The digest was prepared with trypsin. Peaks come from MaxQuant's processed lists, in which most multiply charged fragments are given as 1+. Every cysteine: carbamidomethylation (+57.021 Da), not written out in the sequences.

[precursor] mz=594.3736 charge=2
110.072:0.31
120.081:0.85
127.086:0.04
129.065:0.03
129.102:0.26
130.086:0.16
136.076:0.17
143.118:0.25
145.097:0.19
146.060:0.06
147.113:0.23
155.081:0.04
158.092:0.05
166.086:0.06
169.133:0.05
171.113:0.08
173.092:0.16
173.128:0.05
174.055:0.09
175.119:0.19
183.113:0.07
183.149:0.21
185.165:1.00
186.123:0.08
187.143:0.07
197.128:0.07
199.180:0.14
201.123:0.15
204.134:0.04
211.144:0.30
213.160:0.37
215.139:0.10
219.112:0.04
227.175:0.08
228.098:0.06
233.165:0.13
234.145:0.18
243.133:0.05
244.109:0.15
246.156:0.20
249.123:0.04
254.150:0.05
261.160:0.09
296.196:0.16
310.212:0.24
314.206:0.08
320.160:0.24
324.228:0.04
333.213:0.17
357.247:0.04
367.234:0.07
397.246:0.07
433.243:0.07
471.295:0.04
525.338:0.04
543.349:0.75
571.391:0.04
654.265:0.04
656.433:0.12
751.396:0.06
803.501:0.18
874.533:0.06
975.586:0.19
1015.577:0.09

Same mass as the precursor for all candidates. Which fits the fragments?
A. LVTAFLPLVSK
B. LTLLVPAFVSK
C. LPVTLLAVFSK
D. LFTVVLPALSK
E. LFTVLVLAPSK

Answer: A
Matching b and y ions: 10 for A, 4 for B, 4 for C, 3 for D and 3 for E.

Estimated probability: 99%
Peak annotations: y1 (147.113), y2 (234.145), y3 (333.213), y5 (543.349), y6 (656.433), y7 (803.501), y8 (874.533), y9 (975.586), b2 (213.160), b3 (314.206), y1-H2O (129.102), y1-NH3 (130.086), y5-H2O (525.338), b3-H2O (296.196), b4-H2O (367.234), a2 (185.165), int TA-CO (145.097), int TA-H2O (155.081), int TA (173.092), int VT-CO (173.128), int VT-H2O (183.113), int LP-CO (183.149), int VT (201.123), int LP (211.144), int AF (219.112), int FL-CO (233.165), int FL (261.160), int PLV (310.212), int TAF (320.160), int LPL (324.228), int PLVS (397.246), int TAFL (433.243), int FLPL (471.295), F immonium (120.081)